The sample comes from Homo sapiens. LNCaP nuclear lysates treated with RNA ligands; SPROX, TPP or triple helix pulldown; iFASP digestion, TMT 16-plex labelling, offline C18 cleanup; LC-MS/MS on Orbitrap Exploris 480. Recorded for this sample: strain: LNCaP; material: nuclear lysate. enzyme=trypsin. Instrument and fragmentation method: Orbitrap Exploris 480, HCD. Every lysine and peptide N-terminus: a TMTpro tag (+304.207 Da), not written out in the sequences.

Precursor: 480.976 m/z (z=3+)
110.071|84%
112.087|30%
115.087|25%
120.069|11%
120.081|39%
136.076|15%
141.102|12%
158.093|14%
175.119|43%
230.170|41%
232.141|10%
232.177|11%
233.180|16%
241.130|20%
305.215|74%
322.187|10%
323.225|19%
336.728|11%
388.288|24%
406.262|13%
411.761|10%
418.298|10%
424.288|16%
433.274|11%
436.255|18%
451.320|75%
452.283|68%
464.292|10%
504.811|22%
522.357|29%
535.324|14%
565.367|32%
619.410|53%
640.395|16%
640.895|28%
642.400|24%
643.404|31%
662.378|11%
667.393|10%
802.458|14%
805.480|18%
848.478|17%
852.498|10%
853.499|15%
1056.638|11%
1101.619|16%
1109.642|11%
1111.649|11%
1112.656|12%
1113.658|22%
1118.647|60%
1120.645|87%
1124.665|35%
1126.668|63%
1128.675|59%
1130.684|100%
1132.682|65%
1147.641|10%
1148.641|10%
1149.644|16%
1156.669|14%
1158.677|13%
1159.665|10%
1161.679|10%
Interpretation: FITRPAK
Match probability: 99%
Modified residues: only the fixed ones
Calculated monoisotopic mass: 1439.9110 Da
Explained intensity: 25%
Stretches of unproven order: T3-R4
Marked peaks: {"imm(R-NH3)": 112.087, "imm(F)": 120.081, "tag ion": 305.215, "b4(2+)": 411.761, "a1": 424.288, "y1": 451.320, "b1": 452.283, "y2": 522.357, "b2": 565.367, "y3": 619.410}